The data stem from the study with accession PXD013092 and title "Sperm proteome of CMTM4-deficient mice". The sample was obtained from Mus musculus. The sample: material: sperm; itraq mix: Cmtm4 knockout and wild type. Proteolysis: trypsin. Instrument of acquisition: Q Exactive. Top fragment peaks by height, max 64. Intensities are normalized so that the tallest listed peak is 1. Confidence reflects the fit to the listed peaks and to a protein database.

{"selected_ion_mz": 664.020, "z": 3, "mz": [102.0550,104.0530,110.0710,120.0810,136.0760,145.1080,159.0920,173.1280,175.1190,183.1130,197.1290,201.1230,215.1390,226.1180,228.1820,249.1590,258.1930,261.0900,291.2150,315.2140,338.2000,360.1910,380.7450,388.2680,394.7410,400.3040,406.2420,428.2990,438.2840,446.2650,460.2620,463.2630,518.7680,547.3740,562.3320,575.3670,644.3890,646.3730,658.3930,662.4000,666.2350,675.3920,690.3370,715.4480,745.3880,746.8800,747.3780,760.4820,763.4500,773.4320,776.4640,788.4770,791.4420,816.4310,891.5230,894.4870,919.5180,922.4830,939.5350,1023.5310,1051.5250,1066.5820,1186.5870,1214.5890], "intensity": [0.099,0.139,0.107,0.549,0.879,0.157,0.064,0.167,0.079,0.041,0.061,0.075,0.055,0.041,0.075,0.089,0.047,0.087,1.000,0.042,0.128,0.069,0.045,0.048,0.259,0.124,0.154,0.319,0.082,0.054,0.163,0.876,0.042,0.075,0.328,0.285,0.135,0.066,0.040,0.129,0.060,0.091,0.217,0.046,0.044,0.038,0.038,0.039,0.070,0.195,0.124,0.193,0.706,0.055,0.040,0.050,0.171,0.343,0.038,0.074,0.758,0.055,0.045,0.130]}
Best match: [iTRAQ4plex]-IGLFSEMEYITVGDK[iTRAQ4plex] (confidence 99%)
Mods: an iTRAQ 4-plex tag on the N-terminus and an iTRAQ 4-plex tag on K15
Theoretical neutral mass: 1989.0373 Da
Bond coverage: 13 of 14
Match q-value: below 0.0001
Protein match: Cilia-and flagella-associated protein 96 (Cfap96, Q3U1D9)
Position in protein: 13-27
Precursor neutral mass: 1989.038 Da
Stretches of unproven order: I10-T11
Annotated peaks: 291.2150 y1, 406.2420 y2, 463.2630 y3, 562.3320 y4, 776.4640 y6, 939.5350 y7, 258.1930 b1, 315.2140 b2, 428.2990 b3, 575.3670 b4, 662.4000 b5, 791.4420 b6, 922.4830 b7, 1051.5250 b8, 1214.5890 b9, 644.3890 b5-H2O, 773.4320 b6-H2O, 400.3040 a3, 547.3740 a4, 763.4500 a6, 894.4870 a7, 1023.5310 a8, 1186.5870 a9, 173.1280 TV-CO internal, 183.1130 TV-H2O internal, 197.1290 IT-H2O internal, 201.1230 TV internal, 215.1390 IT internal, 261.0900 EM internal, 102.0550 immonium E, 104.0530 immonium M, 120.0810 immonium F, 136.0760 immonium Y, 145.1080 intact tag